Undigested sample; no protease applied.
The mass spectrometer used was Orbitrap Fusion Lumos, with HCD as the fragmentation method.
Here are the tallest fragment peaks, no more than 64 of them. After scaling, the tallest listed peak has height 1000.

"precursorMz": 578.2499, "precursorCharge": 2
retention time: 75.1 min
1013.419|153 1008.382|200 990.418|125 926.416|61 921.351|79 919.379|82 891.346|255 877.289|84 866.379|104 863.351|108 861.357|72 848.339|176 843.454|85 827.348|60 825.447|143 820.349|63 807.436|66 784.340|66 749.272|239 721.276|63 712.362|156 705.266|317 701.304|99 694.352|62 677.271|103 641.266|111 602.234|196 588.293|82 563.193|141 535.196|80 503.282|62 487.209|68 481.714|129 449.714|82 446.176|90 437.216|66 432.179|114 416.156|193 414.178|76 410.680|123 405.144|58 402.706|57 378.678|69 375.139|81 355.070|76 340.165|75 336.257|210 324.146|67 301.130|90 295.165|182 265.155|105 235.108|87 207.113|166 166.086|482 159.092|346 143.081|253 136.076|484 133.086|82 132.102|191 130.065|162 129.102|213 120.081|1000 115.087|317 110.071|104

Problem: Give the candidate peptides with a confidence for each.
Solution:
1) AAM[Oxidation]DYHWVF, confident, 99%

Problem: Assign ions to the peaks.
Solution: 110.071 is immonium H; 115.087 is a2; 120.081 is immonium F; 136.076 is immonium Y; 143.081 is b2; 159.092 is immonium W; 166.086 is y1; 265.155 is y2; 301.130 is internal YH; 324.146 is internal HW; 405.144 is b4; 416.156 is internal DYH; 446.176 is b7++; 487.209 is internal YHW; 563.193 is internal M[Oxidation]DYH; 588.293 is y4; 602.234 is internal DYHW; 641.266 is b6-CH4SO; 677.271 is a6; 705.266 is b6; 827.348 is b7-CH4SO; 863.351 is a7; 866.379 is y6; 891.346 is b7; 926.416 is b8-CH4SO; 990.418 is b8; 1013.419 is y7